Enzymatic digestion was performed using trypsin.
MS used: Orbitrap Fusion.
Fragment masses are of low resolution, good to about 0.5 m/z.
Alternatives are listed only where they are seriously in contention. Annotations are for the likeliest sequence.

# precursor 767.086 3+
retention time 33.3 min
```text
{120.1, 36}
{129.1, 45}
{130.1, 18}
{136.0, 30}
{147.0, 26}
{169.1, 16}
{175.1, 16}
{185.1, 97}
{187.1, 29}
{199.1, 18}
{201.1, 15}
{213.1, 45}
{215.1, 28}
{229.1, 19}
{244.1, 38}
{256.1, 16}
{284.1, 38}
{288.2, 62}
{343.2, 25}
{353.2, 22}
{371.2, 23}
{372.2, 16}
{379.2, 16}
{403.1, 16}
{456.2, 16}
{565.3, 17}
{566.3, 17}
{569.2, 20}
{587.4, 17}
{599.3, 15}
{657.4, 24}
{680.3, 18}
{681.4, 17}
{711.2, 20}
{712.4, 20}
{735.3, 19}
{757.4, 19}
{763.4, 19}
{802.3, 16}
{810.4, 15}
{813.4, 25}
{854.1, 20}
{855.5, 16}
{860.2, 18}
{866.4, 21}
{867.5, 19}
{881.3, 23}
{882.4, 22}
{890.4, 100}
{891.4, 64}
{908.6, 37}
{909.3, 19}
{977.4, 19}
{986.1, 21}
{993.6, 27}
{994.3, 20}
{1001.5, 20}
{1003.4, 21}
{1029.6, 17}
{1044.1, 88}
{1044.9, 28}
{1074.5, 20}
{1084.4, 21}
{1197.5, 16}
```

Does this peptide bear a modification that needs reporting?
No, there is none to report.

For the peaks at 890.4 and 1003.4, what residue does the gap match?
The step is 113.0; leucine or isoleucine (L/I) has residue mass 113.1 and matches it.

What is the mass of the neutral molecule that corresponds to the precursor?
2298.236 Da; that is (m/z − 1.00728) times 3.

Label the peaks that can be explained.
175.1 → y1
288.2 → y2
403.1 → y3
566.3 → y4
890.4 → y8
1003.4 → y9
1074.5 → y10
908.6 → y17 2+
993.6 → y19 2+
1044.1 → y20 2+
213.1 → b2
371.2 → b4
353.2 → b4-H2O
185.1 → a2
343.2 → a4
120.1 → imm. F
136.0 → imm. Y
891.4 → y8 isotope

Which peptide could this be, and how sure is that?
1. VITGITFDALGHAIPGGLYDIR: near certain, 99%

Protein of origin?
DNA-directed RNA polymerase I subunit RPA1 (RpI1, P91875, Drosophila melanogaster), residues 34 to 55.